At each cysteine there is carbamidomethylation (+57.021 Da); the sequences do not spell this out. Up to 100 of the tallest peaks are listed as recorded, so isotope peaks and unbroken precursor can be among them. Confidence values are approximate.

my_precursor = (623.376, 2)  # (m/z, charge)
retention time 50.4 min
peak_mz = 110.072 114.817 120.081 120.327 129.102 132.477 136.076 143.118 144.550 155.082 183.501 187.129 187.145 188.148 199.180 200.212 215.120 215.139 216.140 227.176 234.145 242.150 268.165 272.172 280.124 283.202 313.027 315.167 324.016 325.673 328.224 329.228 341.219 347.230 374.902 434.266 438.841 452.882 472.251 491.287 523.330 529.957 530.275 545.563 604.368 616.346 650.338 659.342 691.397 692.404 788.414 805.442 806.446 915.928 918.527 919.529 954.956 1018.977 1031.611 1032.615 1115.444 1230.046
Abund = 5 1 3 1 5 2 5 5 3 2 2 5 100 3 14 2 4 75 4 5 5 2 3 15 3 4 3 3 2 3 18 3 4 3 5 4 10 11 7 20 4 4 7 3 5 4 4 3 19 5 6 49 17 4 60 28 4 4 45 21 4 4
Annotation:
| m/z | ion |
|---|---|
| 129.102 | y1-H2O |
| 187.145 | a2 |
| 188.148 | a2 13C |
| 199.180 | internal-LI-CO |
| 215.139 | b2 |
| 227.176 | internal-LI |
| 234.145 | y2 |
| 315.167 | internal-LNS |
| 328.224 | b3 |
| 329.228 | b3 13C |
| 341.219 | internal-ILN |
| 347.230 | y3 |
| 434.266 | y4 |
| 491.287 | y5 |
| 604.368 | y6 |
| 691.397 | y7 |
| 692.404 | y7 13C |
| 788.414 | y8-NH3 |
| 805.442 | y8 |
| 806.446 | y8 13C |
| 918.527 | y9 |
| 919.529 | y9 13C |
| 1031.611 | y10 |
| 1032.615 | y10 13C |
Best candidate: TLILNSIGSLSK
Reliability: 99%
Modified residues: none | Molecular formula: C55H100N14O18 | Calculated monoisotopic mass: 1244.7340 Da | Matched intensity: 76% | Backbone bonds with an ion: 9 of 11 | Source protein: Transcription factor 19 (TCF19, Q9Y242) | Species: Homo sapiens | Observed mass: 1244.737 Da | Order not fixed by the main ion series: T1-L2, S11-K12

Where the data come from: Source organism: Homo sapiens. The method of fragmentation was HCD.